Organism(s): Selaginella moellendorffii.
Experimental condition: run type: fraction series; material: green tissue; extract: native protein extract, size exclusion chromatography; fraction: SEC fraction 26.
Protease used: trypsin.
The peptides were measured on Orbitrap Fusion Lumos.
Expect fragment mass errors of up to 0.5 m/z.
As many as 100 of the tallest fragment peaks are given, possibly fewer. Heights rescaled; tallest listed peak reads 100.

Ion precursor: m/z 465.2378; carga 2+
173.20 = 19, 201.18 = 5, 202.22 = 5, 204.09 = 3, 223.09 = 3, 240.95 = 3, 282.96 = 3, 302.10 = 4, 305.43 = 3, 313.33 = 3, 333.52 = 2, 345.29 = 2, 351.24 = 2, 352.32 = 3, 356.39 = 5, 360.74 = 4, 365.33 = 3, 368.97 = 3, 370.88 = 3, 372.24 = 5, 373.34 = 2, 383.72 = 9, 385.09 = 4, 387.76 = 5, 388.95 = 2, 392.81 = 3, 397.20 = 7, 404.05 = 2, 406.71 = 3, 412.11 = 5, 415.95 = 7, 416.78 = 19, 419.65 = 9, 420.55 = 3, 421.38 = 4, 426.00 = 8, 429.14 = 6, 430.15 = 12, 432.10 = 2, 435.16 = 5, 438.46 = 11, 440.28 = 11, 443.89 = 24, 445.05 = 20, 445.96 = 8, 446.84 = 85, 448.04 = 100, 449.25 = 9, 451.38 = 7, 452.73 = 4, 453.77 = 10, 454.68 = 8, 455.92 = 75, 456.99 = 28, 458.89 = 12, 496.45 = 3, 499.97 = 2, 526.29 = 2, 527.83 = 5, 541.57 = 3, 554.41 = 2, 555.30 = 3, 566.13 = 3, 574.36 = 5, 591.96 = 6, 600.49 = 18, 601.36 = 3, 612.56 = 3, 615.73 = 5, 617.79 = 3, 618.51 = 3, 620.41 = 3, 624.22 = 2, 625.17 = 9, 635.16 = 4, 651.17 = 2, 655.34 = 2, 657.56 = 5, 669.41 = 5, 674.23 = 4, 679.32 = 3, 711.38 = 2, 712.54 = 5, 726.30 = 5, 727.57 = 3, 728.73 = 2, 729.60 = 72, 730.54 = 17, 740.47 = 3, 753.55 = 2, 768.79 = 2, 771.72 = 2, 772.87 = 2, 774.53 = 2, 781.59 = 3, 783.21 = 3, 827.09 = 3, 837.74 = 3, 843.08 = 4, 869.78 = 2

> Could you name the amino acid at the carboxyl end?
The residue is lysine (K).

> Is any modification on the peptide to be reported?
None.

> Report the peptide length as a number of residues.
Length: 9 residues.

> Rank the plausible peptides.
1) SIESHATGK (confident)

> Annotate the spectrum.
ion	m/z
y_2	204.09
y_6	600.49
y_7	729.60
b_2	201.18
b_5	554.41
b_6	625.17
b_7	726.30
y_7-18	711.38
a_2	173.20
parent-18^2+	455.92
y_6 isotope	601.36
y_7 isotope	730.54

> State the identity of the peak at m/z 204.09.
What appears at m/z 204.09 is y_2, namely the last 2 residues (GK), charge 1+.

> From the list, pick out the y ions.
y2, y6 and y7.

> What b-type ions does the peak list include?
b2, b5, b6 and b7.

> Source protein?
Enoyl reductase (ER) domain-containing protein (SELMODRAFT_103453, D8RX79), residues 311 to 319 (shared; other genes: 1).